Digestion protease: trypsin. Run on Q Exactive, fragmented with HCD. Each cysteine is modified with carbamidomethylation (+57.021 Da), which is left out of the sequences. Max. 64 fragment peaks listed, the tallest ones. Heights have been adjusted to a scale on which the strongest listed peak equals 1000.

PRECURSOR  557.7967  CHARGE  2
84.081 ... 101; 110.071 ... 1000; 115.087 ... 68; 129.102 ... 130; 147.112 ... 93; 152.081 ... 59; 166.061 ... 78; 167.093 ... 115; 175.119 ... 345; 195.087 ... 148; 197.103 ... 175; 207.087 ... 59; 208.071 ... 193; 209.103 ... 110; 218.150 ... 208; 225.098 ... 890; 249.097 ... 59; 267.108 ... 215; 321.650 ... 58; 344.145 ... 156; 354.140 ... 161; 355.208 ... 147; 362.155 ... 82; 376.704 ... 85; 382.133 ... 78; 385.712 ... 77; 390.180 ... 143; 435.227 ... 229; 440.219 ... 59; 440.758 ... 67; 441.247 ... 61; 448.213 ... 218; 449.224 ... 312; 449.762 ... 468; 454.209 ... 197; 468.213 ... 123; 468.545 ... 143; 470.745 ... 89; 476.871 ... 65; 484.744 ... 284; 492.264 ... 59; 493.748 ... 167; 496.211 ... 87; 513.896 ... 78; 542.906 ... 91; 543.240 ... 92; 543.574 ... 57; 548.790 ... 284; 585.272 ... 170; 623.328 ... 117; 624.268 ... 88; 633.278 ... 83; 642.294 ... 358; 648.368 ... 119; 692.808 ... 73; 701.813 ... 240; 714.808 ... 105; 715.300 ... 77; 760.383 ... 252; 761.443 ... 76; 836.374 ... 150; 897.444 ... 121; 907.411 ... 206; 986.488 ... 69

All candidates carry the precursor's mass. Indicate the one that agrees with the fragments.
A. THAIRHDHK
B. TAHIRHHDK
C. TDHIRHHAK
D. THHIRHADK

Selected: C, TDHIRHHAK.

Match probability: 99%
Identified fragments: 84.08 immonium K-17, 110.07 immonium H, 129.10 y1-18, 147.11 y1, 218.15 y2, 354.14 b3, 355.21 y3, 440.22 b7-18^2, 441.25 y7-17^2, 449.22 b7^2, 449.76 y7^2, 484.74 b8^2, 492.26 y4, 548.79 prec-18^2, 623.33 b5, 648.37 y5, 760.38 b6, 897.44 b7